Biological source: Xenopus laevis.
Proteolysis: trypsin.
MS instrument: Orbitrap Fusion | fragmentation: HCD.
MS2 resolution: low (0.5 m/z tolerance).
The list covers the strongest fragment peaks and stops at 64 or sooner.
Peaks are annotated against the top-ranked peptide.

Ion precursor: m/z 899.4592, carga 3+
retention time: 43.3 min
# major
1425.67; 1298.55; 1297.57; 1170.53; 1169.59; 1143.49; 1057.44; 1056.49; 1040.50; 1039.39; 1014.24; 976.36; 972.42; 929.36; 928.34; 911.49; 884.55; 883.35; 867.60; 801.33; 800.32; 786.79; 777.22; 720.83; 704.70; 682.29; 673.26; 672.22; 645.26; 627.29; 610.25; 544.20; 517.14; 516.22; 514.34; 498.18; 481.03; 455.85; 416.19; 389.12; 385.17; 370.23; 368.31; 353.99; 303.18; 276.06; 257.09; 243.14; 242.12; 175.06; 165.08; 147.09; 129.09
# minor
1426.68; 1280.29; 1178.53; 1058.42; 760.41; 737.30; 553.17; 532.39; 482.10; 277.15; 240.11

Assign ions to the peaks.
{"175.06": "y1", "303.18": "y2", "416.19": "y3", "544.20": "y4", "672.22": "y5", "800.32": "y6", "928.34": "y7", "1056.49": "y8", "1169.59": "y9", "1297.57": "y10", "1425.67": "y11", "777.22": "y12^2+", "276.06": "b2", "389.12": "b3", "517.14": "b4", "645.26": "b5", "1143.49": "b9", "911.49": "y7-NH3", "1039.39": "y8-NH3", "883.35": "b7-H2O", "627.29": "b5-H2O or b10-H2O^2+", "673.26": "y5 isotope", "801.33": "y6 isotope", "929.36": "y7 isotope", "1040.50": "y8-NH3 isotope", "1057.44": "y8 isotope", "1170.53": "y9 isotope", "1298.55": "y10 isotope", "1426.68": "y11 isotope"}

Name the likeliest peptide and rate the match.
FQLQQQQNQQQQLQQQQQLQR
Confidence in the match: 99%

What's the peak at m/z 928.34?
For m/z 928.34, the assignment is y7: the last 7 residues (QQQQLQR), charge 1+.

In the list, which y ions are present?
y1, y2, y3, y4, y5, y6, y7, y8, y9, y10, y11 and y12.

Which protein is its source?
Mediator of RNA polymerase II transcription subunit 15 (med15.S, A0A8J0U1Y6), residues 274 to 294; number of other genes with the same peptide: 1.

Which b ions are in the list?
b2, b3, b4, b5 and b9.